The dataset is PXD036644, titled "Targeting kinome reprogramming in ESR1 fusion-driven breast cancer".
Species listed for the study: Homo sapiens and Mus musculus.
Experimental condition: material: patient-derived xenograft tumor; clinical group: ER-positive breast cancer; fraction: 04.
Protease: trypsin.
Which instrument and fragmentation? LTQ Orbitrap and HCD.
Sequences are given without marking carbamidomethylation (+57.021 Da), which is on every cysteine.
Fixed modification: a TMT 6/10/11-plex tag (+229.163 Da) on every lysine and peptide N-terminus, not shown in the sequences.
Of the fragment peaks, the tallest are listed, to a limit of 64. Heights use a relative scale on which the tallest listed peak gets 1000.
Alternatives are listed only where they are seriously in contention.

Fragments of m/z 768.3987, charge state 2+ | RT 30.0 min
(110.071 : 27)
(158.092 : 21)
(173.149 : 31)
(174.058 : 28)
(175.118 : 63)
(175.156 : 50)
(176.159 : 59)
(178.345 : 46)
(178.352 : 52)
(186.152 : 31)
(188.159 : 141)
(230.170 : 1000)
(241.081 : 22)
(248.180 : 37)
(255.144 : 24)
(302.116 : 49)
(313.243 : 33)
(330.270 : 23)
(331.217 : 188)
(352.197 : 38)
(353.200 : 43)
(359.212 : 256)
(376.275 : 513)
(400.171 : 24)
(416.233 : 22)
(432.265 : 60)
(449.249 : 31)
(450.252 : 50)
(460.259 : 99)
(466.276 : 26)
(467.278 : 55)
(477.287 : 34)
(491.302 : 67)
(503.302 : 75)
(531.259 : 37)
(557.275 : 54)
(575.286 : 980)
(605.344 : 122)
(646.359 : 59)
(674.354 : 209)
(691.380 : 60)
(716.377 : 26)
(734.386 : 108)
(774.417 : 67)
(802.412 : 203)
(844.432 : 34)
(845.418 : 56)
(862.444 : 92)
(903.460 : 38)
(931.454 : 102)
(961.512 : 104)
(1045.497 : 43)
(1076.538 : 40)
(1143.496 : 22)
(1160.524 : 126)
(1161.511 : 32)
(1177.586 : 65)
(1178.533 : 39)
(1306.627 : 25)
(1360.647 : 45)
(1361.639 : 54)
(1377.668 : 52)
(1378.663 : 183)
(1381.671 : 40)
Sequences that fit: {"ETDVQENDK": 0.99}
Mods: only the fixed ones
Molecular formula: C58[13C]8H108N14[15N]2O25
Calculated mass: 1534.7881 Da
Matched intensity: 74%
Bonds covered: 8 of 8
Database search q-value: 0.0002
Precursor neutral mass: 1534.783 Da
Fragment annotation:
230.17,intact tag
575.29,b3
376.28,y1
359.21,b1
674.35,b4
802.41,b5
331.22,a1
1160.52,b8
605.34,y3
734.39,y4
961.51,y6
931.45,b6
460.26,b2
862.44,y5
491.30,y2
774.42,a5
1177.59,y8
432.27,a2
646.36,a4
845.42,y5-NH3
557.28,b3-H2O
1045.50,b7
1076.54,y7
903.46,a6
844.43,y5-H2O
716.38,y4-H2O
1143.50,b8-NH3